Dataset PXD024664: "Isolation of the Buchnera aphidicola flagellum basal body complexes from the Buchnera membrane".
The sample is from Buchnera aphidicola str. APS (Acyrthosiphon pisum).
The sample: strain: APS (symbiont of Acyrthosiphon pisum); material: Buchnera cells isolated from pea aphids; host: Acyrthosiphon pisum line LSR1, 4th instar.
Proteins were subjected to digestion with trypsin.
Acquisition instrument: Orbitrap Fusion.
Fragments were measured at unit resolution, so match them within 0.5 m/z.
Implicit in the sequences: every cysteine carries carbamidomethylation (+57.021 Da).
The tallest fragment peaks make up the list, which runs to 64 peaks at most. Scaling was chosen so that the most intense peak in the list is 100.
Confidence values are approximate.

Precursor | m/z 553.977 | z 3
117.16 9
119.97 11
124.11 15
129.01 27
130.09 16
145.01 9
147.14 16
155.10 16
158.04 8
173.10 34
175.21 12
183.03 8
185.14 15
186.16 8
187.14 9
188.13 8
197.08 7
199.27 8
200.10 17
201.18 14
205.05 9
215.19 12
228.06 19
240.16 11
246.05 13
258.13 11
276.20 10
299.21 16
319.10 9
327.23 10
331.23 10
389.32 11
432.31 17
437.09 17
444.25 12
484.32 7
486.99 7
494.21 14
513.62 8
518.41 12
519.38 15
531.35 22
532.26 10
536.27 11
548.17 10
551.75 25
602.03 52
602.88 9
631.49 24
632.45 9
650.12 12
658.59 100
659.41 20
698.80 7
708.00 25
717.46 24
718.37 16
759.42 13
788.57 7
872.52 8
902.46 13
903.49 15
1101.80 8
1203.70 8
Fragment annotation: 658.59 (y(11)++), 602.03 (y(10)++), 173.10 (b(4)++), 129.01 (y(1)-H2O), 708.00 (y(12)++), 551.75 (y(9)++), 631.49 (y(5)), 531.35 (a(6)), 228.06 (b(3)-H2O), 437.09 (y(7)++), 147.14 (y(1)), 494.21 (y(8)++), 246.05 (b(3)), 759.42 (y(6)), 518.41 (y(4)), 258.13 (y(2)-H2O), 389.32 (y(3)), 548.17 (p-H2O+++), 276.20 (y(2)), 327.23 (b(4)-H2O), 632.45 (y(5) isotope), 117.16 (a(2)), 145.01 (b(2)), 872.52 (y(7)), 1101.80 (y(9)), 698.80 (y(12)-H2O++), 788.57 (b(8))
Best candidate: SGTVLTNDLKIEIEK 99%
Mods: none | Elemental formula: C72H126N18O26 | From protein: Superoxide dismutase [Mn] (sodA, P57286) | Residues: 90-104 | Precursor neutral mass: 1658.909 Da | Residues the ladder does not order: S1-G2